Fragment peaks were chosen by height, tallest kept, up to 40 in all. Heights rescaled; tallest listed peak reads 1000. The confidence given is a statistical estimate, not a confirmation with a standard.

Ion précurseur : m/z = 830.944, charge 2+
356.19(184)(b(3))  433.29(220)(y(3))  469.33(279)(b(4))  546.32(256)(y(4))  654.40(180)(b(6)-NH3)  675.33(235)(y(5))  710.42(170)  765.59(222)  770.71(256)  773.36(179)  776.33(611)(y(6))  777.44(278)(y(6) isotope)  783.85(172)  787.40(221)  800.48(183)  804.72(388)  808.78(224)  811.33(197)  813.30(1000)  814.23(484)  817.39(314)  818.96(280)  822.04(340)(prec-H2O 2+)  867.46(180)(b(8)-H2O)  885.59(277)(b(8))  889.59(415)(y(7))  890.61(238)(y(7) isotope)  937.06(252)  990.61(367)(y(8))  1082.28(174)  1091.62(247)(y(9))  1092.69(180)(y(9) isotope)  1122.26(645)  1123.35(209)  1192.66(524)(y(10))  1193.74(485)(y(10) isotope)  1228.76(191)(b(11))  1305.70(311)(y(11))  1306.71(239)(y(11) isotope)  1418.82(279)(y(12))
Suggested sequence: NQLLTTTLTEIEER
Match confidence: 99%
Next best: none found
Formula: C70H121N19O27
Monoisotopic mass: 1659.8679 Da
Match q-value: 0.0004
Observed mass: 1659.873 Da

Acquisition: Sample conditions: run type: fraction series; organism: Methanosaeta and Candidatus Velamenicoccus archaeovorus (enrichment culture); material: cells; medium: methanogenic medium with limonene as carbon source; fraction: gel slice 01. The peptides come from proteins digested with trypsin. Run on LTQ Orbitrap Velos, fragmented with CID. MS2 resolution: low (0.5 m/z tolerance).